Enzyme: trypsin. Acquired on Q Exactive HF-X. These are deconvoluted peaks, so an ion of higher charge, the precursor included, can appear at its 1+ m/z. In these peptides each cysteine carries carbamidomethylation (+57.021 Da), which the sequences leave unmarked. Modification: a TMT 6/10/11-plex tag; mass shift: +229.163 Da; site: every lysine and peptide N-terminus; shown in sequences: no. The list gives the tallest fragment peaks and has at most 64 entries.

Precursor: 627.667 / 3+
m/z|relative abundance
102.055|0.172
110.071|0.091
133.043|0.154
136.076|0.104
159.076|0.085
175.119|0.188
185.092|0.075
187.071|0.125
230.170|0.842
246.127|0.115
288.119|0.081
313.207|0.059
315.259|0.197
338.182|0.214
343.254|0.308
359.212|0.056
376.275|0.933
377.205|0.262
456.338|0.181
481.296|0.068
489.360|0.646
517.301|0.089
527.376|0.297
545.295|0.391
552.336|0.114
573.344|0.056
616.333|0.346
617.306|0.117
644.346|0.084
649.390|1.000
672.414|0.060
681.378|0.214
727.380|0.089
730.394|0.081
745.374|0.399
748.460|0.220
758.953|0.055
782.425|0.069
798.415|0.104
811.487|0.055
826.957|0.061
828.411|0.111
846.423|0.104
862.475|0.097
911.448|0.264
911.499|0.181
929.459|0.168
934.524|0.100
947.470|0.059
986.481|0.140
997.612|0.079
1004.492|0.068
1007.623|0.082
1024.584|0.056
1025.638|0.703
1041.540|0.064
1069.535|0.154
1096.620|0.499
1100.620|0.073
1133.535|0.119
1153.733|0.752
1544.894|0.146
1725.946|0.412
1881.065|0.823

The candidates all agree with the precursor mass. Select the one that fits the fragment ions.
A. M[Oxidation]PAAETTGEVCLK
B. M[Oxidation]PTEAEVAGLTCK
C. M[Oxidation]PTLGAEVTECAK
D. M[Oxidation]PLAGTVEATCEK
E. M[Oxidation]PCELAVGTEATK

(A)
Matching the b and y ions to the spectrum gives 13 for A, 2 for B, 2 for C, 2 for D and 4 for E.

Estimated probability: 99%
Fragment matches:
376.275: y1
489.360: y2
649.390: y3
748.460: y4
934.524: y6
377.205: b1
545.295: b3
616.333: b4
745.374: b5
846.423: b6
947.470: b7
1004.492: b8
1133.535: b9
481.296: b3-64
552.336: b4-64
681.378: b5-64
782.425: b6-64
828.411: b6-18
929.459: b7-18
986.481: b8-18
1069.535: b9-64
517.301: a3
288.119: int(TGE)
102.055: imm E
133.043: imm C(cam)
230.170: whole tag